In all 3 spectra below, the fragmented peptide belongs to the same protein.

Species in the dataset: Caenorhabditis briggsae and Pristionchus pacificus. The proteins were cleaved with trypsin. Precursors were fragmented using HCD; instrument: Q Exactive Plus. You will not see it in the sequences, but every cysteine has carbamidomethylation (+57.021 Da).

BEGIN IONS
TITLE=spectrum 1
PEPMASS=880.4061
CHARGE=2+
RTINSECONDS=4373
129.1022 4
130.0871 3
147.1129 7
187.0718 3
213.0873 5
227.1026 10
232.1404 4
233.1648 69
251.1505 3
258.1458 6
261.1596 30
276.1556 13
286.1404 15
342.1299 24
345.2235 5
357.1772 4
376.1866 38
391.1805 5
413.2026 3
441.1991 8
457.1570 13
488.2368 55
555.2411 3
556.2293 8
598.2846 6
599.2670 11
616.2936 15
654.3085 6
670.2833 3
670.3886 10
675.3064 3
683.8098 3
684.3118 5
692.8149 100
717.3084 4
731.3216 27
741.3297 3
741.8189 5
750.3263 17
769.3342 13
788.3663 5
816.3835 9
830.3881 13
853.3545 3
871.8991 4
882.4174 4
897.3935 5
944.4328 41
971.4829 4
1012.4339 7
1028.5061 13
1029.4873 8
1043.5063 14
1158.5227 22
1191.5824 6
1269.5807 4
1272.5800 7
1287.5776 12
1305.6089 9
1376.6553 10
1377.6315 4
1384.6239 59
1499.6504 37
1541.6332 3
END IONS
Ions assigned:
- y12(2+), 692.8149
- a2, 233.1648
- y12, 1384.6239
- y4, 488.2368
- y8, 944.4328
- b3, 376.1866
- y13, 1499.6504
- b2, 261.1596
- y6, 731.3216
- DPE internal, 342.1299
- y10, 1158.5227
- y13(2+), 750.3263
- y5, 616.2936
- y9, 1043.5063
- y7, 830.3881
- y2, 276.1556
- DPED internal, 457.1570
- y11, 1287.5776
- y5-NH3, 599.2670
- PE internal, 227.1026
- b7, 816.3835
- PEDV internal, 441.1991
- b9, 1029.4873
- y1, 147.1129
- b11, 1272.5800
- PEDVNV internal, 654.3085
- y5-H2O, 598.2846
- y2-H2O, 258.1458
- DP internal, 213.0873
- y3, 391.1805
- y12-H2O(2+) M+1, 684.3118
- y13-NH3(2+), 741.8189
- precursor-NH3(2+), 871.8991
- y1-H2O, 129.1022
- b6, 717.3084
- y12-H2O(2+), 683.8098
- PEDVN internal, 555.2411
- y13-H2O(2+), 741.3297
- y1-NH3, 130.0871
Suggested sequence: FLDPEDVNVDQPDEK
Estimated probability: 0.99

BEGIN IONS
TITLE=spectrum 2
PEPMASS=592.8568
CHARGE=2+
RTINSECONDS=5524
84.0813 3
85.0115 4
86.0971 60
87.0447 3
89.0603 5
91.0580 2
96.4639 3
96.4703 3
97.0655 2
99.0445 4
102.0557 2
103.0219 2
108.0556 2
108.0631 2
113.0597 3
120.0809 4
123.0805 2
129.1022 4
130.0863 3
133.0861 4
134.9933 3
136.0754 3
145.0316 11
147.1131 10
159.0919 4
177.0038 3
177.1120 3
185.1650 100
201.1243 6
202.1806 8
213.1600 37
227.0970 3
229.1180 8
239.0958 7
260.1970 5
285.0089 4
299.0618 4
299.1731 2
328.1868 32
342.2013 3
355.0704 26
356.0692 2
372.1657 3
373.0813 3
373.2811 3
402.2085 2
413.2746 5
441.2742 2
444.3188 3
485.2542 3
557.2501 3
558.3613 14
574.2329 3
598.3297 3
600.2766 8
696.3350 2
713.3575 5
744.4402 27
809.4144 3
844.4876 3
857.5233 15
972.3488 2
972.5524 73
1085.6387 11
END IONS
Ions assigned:
- a2, 185.1650
- y8, 972.5524
- immonium L/I, 86.0971
- b2, 213.1600
- b3, 328.1868
- y6, 744.4402
- y7, 857.5233
- y5, 558.3613
- y9, 1085.6387
- y1, 147.1131
- LD internal, 229.1180
- LD-CO internal, 201.1243
- a4, 413.2746
- y2, 260.1970
- y1-H2O, 129.1022
- immonium W, 159.0919
- y3, 373.2811
- WNA internal, 372.1657
- y1-NH3, 130.0863
- immonium K-NH3, 84.0813
- LDL internal, 342.2013
- LWNA internal, 485.2542
- y4, 444.3188
- NAL internal, 299.1731
- b4, 441.2742
Suggested sequence: VLDLWNALLK
Estimated probability: 0.99

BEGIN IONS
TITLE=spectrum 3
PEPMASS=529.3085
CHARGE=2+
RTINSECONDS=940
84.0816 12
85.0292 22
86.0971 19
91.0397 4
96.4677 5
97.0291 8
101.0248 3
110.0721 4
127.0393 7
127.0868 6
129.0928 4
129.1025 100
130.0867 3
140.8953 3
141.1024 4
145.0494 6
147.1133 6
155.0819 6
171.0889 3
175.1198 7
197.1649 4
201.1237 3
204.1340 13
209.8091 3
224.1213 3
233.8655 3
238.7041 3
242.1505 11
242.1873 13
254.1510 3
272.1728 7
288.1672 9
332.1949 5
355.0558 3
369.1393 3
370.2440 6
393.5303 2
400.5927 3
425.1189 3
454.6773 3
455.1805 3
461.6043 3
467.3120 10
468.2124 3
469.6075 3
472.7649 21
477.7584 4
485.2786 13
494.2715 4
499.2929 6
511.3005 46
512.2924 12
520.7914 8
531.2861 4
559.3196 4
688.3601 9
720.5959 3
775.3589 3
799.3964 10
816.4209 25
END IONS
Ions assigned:
- y1-H2O, 129.1025
- y7, 816.4209
- y8(2+), 472.7649
- immonium L/I, 86.0971
- b2, 242.1873
- y2, 204.1340
- immonium K-NH3, 84.0816
- y7-NH3, 799.3964
- y6, 688.3601
- precursor-NH3(2+), 520.7914
- y1, 147.1133
- b3, 370.2440
- b4, 499.2929
- y3, 332.1949
- y5, 559.3196
- y1-NH3, 130.0867
Suggested sequence: LKQENIQGK
Estimated probability: 0.90

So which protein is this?
Spectrin beta chain (WBGene00096016, A0A2A6C9F7, Pristionchus pacificus).